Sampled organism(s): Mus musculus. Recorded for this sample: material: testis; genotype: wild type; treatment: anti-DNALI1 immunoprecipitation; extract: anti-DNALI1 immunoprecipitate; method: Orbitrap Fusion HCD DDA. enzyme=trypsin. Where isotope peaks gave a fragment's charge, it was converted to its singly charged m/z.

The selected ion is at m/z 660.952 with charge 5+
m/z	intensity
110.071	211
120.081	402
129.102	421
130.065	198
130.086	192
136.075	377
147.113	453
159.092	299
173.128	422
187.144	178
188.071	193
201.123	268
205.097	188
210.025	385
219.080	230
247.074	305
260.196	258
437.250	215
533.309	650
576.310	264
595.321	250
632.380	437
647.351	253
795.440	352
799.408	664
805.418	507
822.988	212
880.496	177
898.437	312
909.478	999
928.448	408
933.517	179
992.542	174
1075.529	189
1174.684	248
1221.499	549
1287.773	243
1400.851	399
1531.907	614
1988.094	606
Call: SIVHPSYNSNTLNNDIMLIKLKSAASLNSR (prob. 90%)
Chemical formula: C142H238N42O46S
Explained intensity: 40%
Backbone bonds with an ion: 14 of 29
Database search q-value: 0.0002
From protein: Serine protease 1 (PRSS1, P00760)
Species: Bos taurus
Neutral mass: 3299.724 Da
Residues whose order the peaks leave open: S1-I2, V3-H4, P5-N8, S9-L12, K20-L21, S23-A24, S26-R30
Explained peaks:
1531.91  y14
1988.09  y18
805.42  y8
173.13  a2
1400.85  y13
136.08  imm. Y
898.44  b8
201.12  b2
576.31  y5
647.35  y6
1174.68  y11
1287.77  y12
437.25  b4
822.99  y15^2
110.07  imm. H
933.52  y9
880.50  y16^2